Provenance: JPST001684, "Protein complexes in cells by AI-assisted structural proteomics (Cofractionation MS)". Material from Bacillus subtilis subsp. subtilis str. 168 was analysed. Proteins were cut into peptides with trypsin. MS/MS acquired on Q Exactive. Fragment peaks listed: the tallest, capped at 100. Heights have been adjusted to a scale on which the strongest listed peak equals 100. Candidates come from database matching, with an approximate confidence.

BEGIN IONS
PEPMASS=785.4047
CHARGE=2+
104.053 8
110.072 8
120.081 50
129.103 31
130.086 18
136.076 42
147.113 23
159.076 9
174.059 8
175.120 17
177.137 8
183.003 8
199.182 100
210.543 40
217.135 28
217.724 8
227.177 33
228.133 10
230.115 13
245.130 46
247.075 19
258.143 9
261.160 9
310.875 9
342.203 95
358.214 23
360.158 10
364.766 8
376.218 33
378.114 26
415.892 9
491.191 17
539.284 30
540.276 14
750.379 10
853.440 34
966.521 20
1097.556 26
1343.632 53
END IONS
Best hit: LLDMMINSIYTQK
Certainty: firm, 99%
Elemental formula: C69H116N16O21S2 | Cleavages seen: 8 of 12 | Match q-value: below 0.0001 | Observed mass: 1568.795 Da
Peak assignments: y1 +K (147.113), y3 +TQ (376.218), y4 +Y (539.284), y7 +NSI (853.440), y8 +I (966.521), y9 +M (1097.556), y11 +DM (1343.632), b2 +LL (227.177), b3 +D (342.203), y1-18 (129.103), y1-17 (130.086), y2-17 (258.143), y3-18 (358.214), y9-18^2 (540.276), a2 (199.182), MI-28 internal (217.135), IN internal (228.133), TQ internal (230.115), MI internal (245.130), DM internal (247.075), LDM internal (360.158), DMM internal (378.114), imm M (104.053), imm Y (136.076)